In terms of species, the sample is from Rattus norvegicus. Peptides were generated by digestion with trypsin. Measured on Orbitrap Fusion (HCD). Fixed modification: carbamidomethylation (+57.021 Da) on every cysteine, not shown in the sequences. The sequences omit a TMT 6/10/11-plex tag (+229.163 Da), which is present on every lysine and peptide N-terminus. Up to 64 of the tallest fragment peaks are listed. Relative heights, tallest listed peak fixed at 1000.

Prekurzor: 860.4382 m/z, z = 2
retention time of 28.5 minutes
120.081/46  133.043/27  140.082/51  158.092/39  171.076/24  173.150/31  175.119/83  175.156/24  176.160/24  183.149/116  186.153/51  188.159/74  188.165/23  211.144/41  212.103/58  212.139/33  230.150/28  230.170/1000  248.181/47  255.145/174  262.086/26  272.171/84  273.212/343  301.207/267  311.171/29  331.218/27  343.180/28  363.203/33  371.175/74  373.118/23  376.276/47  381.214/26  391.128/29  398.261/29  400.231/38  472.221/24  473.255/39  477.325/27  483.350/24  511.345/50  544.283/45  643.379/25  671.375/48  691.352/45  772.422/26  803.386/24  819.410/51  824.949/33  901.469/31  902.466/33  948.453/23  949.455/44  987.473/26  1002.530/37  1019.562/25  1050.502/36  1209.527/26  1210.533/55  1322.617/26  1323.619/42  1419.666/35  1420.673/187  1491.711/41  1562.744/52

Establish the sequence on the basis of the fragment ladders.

Precursor (2+) at m/z 860.4382: neutral mass 1718.862 Da.

From a start of water plus a proton (19.018), the y ions read from the C-terminal end:
y1 175.119: +156.101 = R
y2 272.171: +97.052 = P
y? 400.231: +128.060 = possibly Q, or A + G (order not shown)
y? 544.283: +144.052 = possibly G + S (order not shown)
y? 691.352: +147.069 = F
y? 819.410: +128.058 = Q
y? 948.453: +129.043 = E
y? 1209.527: +261.074 = possibly C(+57.02) + T, or M(+15.99) + N (order not shown)
y? 1322.617: +113.090 = L/I
y? 1419.666: +97.049 = P
Remainder from the last y ion to MH+: 300.20 = A with the terminal +229.16

With a proton (1.007) as the starting point, the b ladder from the N-terminus reads:
b1 301.207: +300.200 = A with the terminal +229.16
b2 398.261: +97.054 = P
b3 511.345: +113.084 = L/I
b4 671.375: +160.030 = C(+57.02)
b5 772.422: +101.047 = T
b6 901.469: +129.047 = E

Partial sequence: APLCTEQF<gap 144.052><gap 128.060>PR. L is written for L/I.

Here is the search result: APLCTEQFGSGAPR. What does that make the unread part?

The gap of 144.052 is GS, calculated 144.053.
The gap of 128.060 is GA, calculated 128.059.
The whole peptide comes to 1718.861 Da, against 1718.862 measured.

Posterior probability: 99%
What each peak is:
175.119	y1+
272.171	y2+
400.231	y4+
544.283	y6+
691.352	y7+
819.410	y8+
948.453	y9+
1209.527	y11+
1322.617	y12+
1419.666	y13+
301.207	b1+
398.261	b2+
511.345	b3+
671.375	b4+
772.422	b5+
901.469	b6+
158.092	y1-NH3+
255.145	y2-NH3+
273.212	a1+
483.350	a3+
643.379	a4+
371.175	internal PLC
373.118	internal CTE-H2O
391.128	internal CTE
472.221	internal PLCT
120.081	immonium F
133.043	immonium C(cam)
230.170	whole tag
902.466	b6+ isotope